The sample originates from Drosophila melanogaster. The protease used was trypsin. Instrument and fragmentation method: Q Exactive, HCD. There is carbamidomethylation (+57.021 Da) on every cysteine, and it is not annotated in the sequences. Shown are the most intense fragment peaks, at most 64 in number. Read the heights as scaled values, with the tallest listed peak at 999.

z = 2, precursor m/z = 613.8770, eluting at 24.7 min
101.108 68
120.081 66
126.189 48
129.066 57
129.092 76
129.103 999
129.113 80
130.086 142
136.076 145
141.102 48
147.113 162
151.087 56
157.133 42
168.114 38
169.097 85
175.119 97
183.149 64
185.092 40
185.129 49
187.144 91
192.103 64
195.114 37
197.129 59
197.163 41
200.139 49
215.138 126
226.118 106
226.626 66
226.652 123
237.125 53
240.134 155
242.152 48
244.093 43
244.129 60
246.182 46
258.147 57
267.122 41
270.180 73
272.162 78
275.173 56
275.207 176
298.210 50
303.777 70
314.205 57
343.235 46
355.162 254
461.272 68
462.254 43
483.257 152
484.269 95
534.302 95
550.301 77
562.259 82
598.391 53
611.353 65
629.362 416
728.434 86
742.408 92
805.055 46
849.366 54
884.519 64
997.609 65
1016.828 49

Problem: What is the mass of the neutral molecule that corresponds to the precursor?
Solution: Evaluating 2 × (m/z − 1.00728) gives 1225.739 Da.

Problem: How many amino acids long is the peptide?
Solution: The peptide is 12 residues long.

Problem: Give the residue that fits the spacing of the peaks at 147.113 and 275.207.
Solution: The spacing of 128.094 matches lysine (K), whose residue mass is 128.095.

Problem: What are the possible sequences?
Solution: KTLGVVPAADKK (0.99)

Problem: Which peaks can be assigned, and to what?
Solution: y1 = 147.113 | y2 = 275.207 | y4 = 461.272 | y6 = 629.362 | y7 = 728.434 | y9 = 884.519 | y10 = 997.609 | b3 = 343.235 | b6 = 598.391 | y1-H2O = 129.103 | y1-NH3 = 130.086 | y6-H2O = 611.353 | a1 = 101.108 | internal-PAA = 240.134 | internal-LGV = 270.180 | internal-TLG = 272.162 | internal-PAAD = 355.162 | internal-PAADK = 483.257